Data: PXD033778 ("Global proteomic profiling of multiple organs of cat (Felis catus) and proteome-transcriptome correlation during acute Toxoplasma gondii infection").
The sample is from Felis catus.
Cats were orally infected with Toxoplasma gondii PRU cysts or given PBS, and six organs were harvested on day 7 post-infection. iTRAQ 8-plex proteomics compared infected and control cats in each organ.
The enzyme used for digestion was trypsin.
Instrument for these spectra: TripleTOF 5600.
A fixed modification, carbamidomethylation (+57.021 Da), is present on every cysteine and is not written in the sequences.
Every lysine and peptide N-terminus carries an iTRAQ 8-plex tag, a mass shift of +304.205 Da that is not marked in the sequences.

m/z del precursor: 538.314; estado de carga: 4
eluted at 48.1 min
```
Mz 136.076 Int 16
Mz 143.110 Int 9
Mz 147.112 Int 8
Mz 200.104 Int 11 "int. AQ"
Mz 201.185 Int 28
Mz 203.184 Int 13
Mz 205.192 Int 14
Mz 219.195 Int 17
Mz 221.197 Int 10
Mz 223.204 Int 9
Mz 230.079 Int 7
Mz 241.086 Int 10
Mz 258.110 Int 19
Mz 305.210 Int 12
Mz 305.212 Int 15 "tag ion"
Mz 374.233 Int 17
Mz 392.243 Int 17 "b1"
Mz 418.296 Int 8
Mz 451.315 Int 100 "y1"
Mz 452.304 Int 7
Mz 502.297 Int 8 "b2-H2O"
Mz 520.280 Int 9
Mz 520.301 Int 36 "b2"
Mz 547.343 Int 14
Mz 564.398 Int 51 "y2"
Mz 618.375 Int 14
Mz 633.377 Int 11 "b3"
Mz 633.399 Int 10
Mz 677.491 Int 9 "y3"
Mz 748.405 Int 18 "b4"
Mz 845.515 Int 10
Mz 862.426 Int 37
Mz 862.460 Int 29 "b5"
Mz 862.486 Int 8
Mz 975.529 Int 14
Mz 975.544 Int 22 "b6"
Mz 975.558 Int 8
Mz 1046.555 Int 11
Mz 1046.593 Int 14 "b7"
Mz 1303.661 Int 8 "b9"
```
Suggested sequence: SQLDNLAQEVALLK
Probability correct: 90%
Bond coverage: 11 of 13 | From protein: C-type lectin domain family 3 member B (CLEC3B, A0ABI8ARZ4)